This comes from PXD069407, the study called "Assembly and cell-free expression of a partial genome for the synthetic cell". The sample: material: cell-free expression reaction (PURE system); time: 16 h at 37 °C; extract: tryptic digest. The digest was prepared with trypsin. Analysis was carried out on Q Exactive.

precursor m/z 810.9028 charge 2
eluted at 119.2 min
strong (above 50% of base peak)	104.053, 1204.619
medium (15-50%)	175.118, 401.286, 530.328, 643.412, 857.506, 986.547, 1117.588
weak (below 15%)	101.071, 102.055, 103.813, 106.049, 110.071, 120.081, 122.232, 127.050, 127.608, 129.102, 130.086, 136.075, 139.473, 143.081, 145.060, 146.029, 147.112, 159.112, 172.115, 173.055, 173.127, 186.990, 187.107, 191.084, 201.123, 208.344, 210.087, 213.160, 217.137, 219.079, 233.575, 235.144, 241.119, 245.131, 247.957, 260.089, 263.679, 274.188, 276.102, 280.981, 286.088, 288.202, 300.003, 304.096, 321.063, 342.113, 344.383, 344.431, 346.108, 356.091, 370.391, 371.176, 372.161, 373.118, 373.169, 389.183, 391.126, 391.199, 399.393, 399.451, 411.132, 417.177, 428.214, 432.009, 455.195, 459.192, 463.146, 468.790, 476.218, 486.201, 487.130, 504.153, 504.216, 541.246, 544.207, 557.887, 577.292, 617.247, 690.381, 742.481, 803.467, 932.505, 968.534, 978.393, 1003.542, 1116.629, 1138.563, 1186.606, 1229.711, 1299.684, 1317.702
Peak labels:
y1 +R: 175.118
y2 +L: 288.202
y3 +I: 401.286
y4 +E: 530.328
y5 +L: 643.412
y6 +V: 742.481
y7 +D: 857.506
y8 +E: 986.547
y9 +M: 1117.588
y10 +S: 1204.619
y11 +L: 1317.702
b2 +GD: 173.055
b3 +M: 304.096
b4 +L: 417.177
b9: 978.393
y8-H2O: 968.534
y10-H2O: 1186.606
y11-H2O: 1299.684
b3-H2O: 286.088
b5-H2O: 486.201
a2: 145.060
a3: 276.102
a4: 389.183
int. LS-CO: 173.127
int. SM-CO: 191.084
int. LS: 201.123
int. VL: 213.160
int. ML-CO: 217.137
int. SM: 219.079
int. ML: 245.131
int. SMED: 463.146
immonium E: 102.055
immonium M: 104.053
Proposed sequence: GDMLSMEDVLEILR
Conf.: 0.99
Modified residues: none
Bonds covered: 12 of 13
Source protein: Septum site-determining protein MinD (minD, P0AEZ5)
Residues: 191-204
Residues the ladder does not order: G1-D2